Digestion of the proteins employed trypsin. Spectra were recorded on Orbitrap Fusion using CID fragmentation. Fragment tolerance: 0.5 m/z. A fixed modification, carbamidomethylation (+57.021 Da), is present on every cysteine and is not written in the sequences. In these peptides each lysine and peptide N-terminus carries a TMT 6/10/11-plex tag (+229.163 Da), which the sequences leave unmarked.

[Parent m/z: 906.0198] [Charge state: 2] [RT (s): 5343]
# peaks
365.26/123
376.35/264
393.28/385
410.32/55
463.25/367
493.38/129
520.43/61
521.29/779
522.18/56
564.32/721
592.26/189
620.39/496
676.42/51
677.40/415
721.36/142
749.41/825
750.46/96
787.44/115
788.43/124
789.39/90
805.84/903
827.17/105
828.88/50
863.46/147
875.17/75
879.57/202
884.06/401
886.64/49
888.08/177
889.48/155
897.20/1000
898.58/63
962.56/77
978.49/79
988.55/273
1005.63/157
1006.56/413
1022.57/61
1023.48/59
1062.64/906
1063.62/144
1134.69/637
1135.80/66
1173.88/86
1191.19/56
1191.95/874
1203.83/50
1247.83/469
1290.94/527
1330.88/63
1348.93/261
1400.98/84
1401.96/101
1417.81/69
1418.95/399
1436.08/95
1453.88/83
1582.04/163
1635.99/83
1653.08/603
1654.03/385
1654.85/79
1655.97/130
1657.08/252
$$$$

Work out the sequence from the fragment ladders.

Precursor m/z = 906.0198, charge = 2+, neutral mass = 1810.025 Da.

y ladder as read from the C-terminus, with water plus a proton (19.018) as the base:
y1 376.35: +357.33 = K(+229.16)
y2 463.25: +86.90 = S
y3 564.32: +101.07 = T
y4 677.40: +113.08 = L/I
y5 805.84: +128.44 = Q
y7 1005.63: +199.79 = a gap that could be A + E, or L/I + S, or T + V
y8 1062.64: +57.01 = G
y9 1191.95: +129.31 = E
y10 1290.94: +98.99 = V
y11 1418.95: +128.01 = Q
Interval from the last y ion to the full peptide (MH+): 392.08 = Y with the terminal +229.16

Reading the b ions from the N-terminus, with a proton (1.007) as the start:
b1 393.28: +392.27 = Y with the terminal +229.16
b2 521.29: +128.01 = Q
b3 620.39: +99.10 = V
b4 749.41: +129.02 = E
b? 1006.56: +257.15 = a gap that could be A + W, or C(+57.02) + P, or E + Q, or R + T
b? 1134.69: +128.13 = Q
b? 1247.83: +113.14 = L/I
b? 1348.93: +101.10 = T
Between the last b ion and the whole peptide (MH+ - H2O): 444.09 = a gap that could be K(+229.16) + S

Putting the steps together: YQVEG[199.79 Da]QLTSK. This is not a full sequence. L stands for leucine or isoleucine, which have the same mass.

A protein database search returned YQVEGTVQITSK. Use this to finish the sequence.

199.79: TV, 200.116 by calculation
Whole peptide: calculated 1810.024 Da, measured 1810.025.

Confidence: near certain, 99%
Interpreted peaks: y1 376.35 | y2 463.25 | y3 564.32 | y4 677.40 | y5 805.84 | y7 1005.63 | y8 1062.64 | y9 1191.95 | y10 1290.94 | y11 1418.95 | b1 393.28 | b2 521.29 | b3 620.39 | b4 749.41 | b7 1006.56 | b8 1134.69 | b9 1247.83 | b10 1348.93 | y5-H2O 787.44 | y6-H2O 886.64 | y11-H2O 1400.98 | y11-NH3 1401.96 | b6-H2O 889.48 | b10-H2O 1330.88 | b11-H2O 1417.81 | a1 365.26 | a2 493.38 | a3 592.26 | a4 721.36 | a6 879.57 | a7 978.49 | b5-H2O or y5-NH3 788.43 | b7-H2O or y7-NH3 988.55 | precursor-H2O++ 897.20 | b2 13C 522.18 | b4 13C 750.46 | y8 13C 1063.62 | b8 13C 1135.80